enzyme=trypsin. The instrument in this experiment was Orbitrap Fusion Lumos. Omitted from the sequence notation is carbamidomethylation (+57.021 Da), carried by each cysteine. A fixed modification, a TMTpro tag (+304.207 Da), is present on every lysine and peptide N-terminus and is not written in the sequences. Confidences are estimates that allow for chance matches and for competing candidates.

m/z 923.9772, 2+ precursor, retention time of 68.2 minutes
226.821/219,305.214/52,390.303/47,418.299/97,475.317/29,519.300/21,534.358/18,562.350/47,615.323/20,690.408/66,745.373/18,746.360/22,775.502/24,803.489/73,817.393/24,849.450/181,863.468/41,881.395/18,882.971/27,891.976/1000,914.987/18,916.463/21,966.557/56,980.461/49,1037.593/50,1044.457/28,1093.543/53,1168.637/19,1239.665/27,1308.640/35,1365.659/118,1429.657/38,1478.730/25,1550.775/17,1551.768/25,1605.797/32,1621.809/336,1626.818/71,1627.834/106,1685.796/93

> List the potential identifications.
1. LGSQIYAMAGM[Oxidation]QTR [0.98]

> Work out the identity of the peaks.
y8+ (881.395), y9+ (1044.457), y13+ (1429.657), b1+ (418.299), b2+ (475.317), b3+ (562.350), b4+ (690.408), b5+ (803.489), b6+ (966.557), b7+ (1037.593), b8+ (1168.637), b9+ (1239.665), y6-CH4SO+ (615.323), y7-CH4SO+ (746.360), y8-CH4SO+ (817.393), y9-CH4SO+ (980.461), y10-CH4SO+ (1093.543), y12-CH4SO+ (1308.640), y13-CH4SO+ (1365.659), a1+ (390.303), a3+ (534.358), a5+ (775.502), prec-CH4SO++ (891.976), intact tag (305.214)